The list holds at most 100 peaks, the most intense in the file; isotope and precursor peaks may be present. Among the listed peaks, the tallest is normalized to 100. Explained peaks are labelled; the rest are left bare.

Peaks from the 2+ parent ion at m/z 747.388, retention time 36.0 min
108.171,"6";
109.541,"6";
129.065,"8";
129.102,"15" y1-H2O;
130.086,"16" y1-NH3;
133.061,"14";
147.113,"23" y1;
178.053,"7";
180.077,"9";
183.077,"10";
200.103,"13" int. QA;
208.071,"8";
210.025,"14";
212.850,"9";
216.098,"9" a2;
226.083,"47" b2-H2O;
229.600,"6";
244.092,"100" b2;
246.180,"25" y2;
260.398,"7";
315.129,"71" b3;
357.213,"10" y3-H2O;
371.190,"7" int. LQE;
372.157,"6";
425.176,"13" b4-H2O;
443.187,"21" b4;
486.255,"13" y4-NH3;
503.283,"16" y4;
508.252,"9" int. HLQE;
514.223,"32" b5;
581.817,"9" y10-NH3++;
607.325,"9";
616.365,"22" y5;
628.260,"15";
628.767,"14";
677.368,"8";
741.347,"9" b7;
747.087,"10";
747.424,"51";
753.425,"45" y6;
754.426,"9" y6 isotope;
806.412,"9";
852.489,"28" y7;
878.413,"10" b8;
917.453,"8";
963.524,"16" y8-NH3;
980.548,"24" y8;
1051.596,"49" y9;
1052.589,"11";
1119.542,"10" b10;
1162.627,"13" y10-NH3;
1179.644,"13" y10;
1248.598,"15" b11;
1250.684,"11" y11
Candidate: [+27.9949]-SQAQAQVHLQEVK, 0.90
Modified residues: formylation on the N-terminus
Formula: C63H104N20O22
Bond coverage: 11 of 12
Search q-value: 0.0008
Measured neutral mass: 1492.761 Da
Stretches of unproven order: S1-Q2

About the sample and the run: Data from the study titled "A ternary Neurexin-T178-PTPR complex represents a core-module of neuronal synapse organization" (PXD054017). Species listed for the study: Mus musculus and Rattus norvegicus. Recorded for this sample: genotype: T178B knockdown (shRNA); treatment: affinity purification with anti-PTPRS; method: Q Exactive HF-X, HCD top25. Protease for the digest: trypsin.